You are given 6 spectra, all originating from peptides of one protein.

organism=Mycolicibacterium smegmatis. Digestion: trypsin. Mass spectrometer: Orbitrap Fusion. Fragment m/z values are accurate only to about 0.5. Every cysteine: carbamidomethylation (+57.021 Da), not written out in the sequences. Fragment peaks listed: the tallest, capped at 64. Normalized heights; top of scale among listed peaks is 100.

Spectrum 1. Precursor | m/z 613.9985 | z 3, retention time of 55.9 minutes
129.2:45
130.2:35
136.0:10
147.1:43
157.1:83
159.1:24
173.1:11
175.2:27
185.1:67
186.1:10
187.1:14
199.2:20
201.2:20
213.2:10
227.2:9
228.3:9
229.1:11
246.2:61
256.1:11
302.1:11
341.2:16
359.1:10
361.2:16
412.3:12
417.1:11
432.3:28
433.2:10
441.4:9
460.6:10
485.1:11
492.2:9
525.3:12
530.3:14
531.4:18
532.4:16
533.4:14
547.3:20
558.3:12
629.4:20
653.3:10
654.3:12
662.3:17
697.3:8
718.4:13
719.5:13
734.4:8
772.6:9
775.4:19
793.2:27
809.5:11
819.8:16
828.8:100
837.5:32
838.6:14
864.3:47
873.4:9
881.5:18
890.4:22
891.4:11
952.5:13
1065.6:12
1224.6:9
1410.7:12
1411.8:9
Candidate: LAAIRPSQIDLDDADVK
Probability: 99%
Other candidates: n/a
Peaks accounted for: y1-H2O at 129.2, y1 at 147.1, a2 at 157.1, b2 at 185.1, a3 or y2-H2O at 228.3, y2-NH3 at 229.1, y2 at 246.2, b3 at 256.1, a4 at 341.2, y3 at 361.2, y4 at 432.3, y4 M+1 at 433.2, b5 at 525.3, y5-NH3 at 530.3, y5 at 547.3, y6 at 662.3, y7 at 775.4, y14^2+ at 793.2, y15^2+ at 828.8, b8 at 837.5, b8 M+1 at 838.6, y16^2+ at 864.3, y8-NH3 at 873.4, y8 at 890.4, y8 M+1 at 891.4, b10 at 1065.6

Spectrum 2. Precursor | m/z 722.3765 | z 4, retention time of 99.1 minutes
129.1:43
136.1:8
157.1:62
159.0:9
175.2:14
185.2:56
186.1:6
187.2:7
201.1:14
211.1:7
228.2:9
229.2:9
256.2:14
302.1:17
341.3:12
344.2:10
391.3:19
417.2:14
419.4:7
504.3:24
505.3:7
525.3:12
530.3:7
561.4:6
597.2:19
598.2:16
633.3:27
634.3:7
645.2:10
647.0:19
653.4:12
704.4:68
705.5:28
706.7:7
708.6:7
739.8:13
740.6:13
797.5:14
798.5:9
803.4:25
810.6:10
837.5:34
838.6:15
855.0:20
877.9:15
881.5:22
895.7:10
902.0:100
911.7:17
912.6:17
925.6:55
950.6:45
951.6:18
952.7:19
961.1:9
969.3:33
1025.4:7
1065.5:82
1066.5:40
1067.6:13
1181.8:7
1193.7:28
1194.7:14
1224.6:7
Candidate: LAAIRPSQIDLDDADVKDFVAEISER
Probability: 99%
Other candidates: n/a
Peaks accounted for: y1-H2O or a2 at 157.1, y1 at 175.2, b2 at 185.2, a3 at 228.2, b3 at 256.2, a4 at 341.3, y3 at 391.3, b8^2+ at 419.4, y4 at 504.3, y4 M+1 at 505.3, b5 at 525.3, y5 at 633.3, y5 M+1 at 634.3, y6 at 704.4, y6 M+1 at 705.5, y13^2+ at 739.8, y14^2+ at 797.5, y7 at 803.4, b8 at 837.5, b8 M+1 at 838.6, y15^2+ at 855.0, y23^3+ at 877.9, b17^2+ or y16^2+ at 911.7, y8 or b9 at 950.6, b18^2+ or y17^2+ at 969.3, y18^2+ at 1025.4, y9 at 1065.5, y9 M+1 at 1066.5, y21^2+ at 1181.8, y10 at 1193.7, y10 M+1 at 1194.7

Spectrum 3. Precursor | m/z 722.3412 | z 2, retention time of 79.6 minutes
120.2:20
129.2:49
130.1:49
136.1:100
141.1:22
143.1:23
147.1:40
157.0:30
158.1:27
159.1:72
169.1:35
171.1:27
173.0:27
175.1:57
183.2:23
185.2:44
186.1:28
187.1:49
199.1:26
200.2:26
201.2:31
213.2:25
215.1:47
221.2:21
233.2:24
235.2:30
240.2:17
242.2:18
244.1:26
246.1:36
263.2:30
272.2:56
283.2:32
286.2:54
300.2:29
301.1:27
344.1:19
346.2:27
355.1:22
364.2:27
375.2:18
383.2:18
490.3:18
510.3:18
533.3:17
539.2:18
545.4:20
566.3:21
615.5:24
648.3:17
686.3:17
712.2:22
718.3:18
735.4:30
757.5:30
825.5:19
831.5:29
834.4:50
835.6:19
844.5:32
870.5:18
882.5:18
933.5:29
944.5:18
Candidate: DFTFVVSSEADAR
Probability: 99%
Other candidates: n/a
Peaks accounted for: imm(F) at 120.2, y1-H2O at 157.0, y1 at 175.1, a2 at 235.2, y2 at 246.1, b2 at 263.2, y3-NH3 at 344.1, b3-H2O at 346.2, b3 at 364.2, y6 at 648.3, y7-NH3 at 718.3, y7 at 735.4, y8 at 834.4, y8 M+1 at 835.6, y9 at 933.5

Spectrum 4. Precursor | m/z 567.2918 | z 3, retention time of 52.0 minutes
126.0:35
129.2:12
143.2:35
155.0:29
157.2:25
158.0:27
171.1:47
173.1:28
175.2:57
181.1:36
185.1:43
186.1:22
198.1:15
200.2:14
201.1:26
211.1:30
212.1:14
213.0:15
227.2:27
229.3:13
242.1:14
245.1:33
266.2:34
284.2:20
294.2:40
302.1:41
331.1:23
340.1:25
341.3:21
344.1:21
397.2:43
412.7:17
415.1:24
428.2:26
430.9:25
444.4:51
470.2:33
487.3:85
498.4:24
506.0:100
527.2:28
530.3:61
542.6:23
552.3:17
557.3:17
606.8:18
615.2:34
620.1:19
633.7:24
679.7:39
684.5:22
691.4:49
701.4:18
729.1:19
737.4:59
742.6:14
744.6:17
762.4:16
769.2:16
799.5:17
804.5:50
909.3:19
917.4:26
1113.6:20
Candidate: LLDEVAGDADAVAERR
Probability: 99%
Other candidates: n/a
Peaks accounted for: y1-NH3 at 158.0, y1 at 175.2, b2 at 227.2, y4^2+ at 266.2, y2 at 331.1, y8^2+ at 444.4, y10^2+ at 530.3, b5-H2O at 552.3, y12^2+ at 615.2, y13^2+ at 679.7, y6 at 701.4, y14^2+ at 737.4, y7-NH3 at 799.5

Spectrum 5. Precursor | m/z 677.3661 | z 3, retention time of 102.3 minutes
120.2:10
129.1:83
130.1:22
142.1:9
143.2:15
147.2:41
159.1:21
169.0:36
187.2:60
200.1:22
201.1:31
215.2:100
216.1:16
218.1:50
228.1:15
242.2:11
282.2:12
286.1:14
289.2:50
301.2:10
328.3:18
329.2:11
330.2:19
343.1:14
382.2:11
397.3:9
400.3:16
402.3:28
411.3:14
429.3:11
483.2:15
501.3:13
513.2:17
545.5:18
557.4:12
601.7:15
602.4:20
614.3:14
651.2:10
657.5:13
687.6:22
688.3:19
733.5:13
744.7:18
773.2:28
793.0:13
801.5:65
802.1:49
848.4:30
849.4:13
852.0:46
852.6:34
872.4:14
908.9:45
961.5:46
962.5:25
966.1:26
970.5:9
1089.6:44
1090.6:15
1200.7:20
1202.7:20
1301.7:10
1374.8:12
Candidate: VDLTGGLGDIKIDMAELAAK
Probability: 99%
Other candidates: n/a
Peaks accounted for: y1-H2O at 129.1, y1 at 147.2, a2 at 187.2, y2-H2O at 200.1, y2-NH3 at 201.1, b2 at 215.2, y2 at 218.1, y3 at 289.2, b3 at 328.3, y4 at 402.3, b4-H2O at 411.3, b4 at 429.3, y5-H2O at 513.2, y10^2+ at 545.5, y6 at 602.4, y13^2+ at 688.3, y7 at 733.5, y14^2+ at 744.7, y15^2+ at 773.2, y16^2+ at 801.5, y8 at 848.4, y8 M+1 at 849.4, y17^2+ at 852.0, y18^2+ at 908.9, y9 at 961.5, y9 M+1 at 962.5, y19^2+ at 966.1, y10 at 1089.6, y10 M+1 at 1090.6, y11 at 1202.7, y13 at 1374.8

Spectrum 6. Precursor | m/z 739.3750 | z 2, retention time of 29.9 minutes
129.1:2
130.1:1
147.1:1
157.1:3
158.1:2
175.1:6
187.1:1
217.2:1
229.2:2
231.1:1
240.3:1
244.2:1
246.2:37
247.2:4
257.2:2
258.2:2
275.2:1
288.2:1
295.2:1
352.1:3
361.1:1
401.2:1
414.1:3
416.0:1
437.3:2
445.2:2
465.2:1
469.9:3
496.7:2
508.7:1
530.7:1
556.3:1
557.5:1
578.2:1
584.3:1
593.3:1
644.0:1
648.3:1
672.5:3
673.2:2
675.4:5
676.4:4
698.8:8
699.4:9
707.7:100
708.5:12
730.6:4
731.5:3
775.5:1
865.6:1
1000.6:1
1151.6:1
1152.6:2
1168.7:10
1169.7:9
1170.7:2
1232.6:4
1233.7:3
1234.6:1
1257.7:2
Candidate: RQEAAM[Oxidation]LLSTDAR
Probability: 99%
Other candidates: n/a
Peaks accounted for: y1-H2O at 157.1, y1 at 175.1, y2 at 246.2, b6^2+ at 352.1, b3 at 414.1, a6 at 675.4, precursor-H2O^2+ at 730.6, b11 at 1232.6, b11 M+1 at 1233.7

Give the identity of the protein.
Fatty acid synthase (MSMEI_4637, I7GCU8).